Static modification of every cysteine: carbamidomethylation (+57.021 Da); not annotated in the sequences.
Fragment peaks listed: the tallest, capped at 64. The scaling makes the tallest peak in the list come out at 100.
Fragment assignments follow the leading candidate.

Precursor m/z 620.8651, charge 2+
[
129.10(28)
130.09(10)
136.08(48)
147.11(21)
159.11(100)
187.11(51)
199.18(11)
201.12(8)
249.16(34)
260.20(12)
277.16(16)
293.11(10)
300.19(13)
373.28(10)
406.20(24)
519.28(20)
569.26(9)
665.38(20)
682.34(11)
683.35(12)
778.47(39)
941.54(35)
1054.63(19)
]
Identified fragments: 147.11 -> y1; 260.20 -> y2; 373.28 -> y3; 665.38 -> y5; 778.47 -> y6; 941.54 -> y7; 1054.63 -> y8; 187.11 -> b2; 300.19 -> b3; 129.10 -> y1-H2O; 130.09 -> y1-NH3; 159.11 -> a2; 249.16 -> IY-CO internal; 277.16 -> IY internal; 293.11 -> YE internal; 406.20 -> IYE internal; 519.28 -> IYEL internal; 569.26 -> YIYE internal; 136.08 -> imm(Y)
Best match: SVIYIYELIK - 0.99
Mods: none
Formula: C61H97N11O16
Monoisotopic mass: 1239.7115 Da
Precursor mass error: +3.4 ppm
Explained intensity: 93%
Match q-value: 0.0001
Order taken from the database: S1-V2, Y6-E7

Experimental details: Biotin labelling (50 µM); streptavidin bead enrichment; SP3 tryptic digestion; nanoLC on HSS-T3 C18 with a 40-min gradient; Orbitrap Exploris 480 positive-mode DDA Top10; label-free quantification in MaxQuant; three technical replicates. Conditions of this sample: organism: Plasmodium falciparum; strain: NF54; extract: streptavidin pull-down of biotinylated proteins; method: nanoLC-MS/MS Orbitrap Exploris 480 DDA positive mode. The digesting enzyme was trypsin. Tandem mass spectra were obtained by HCD.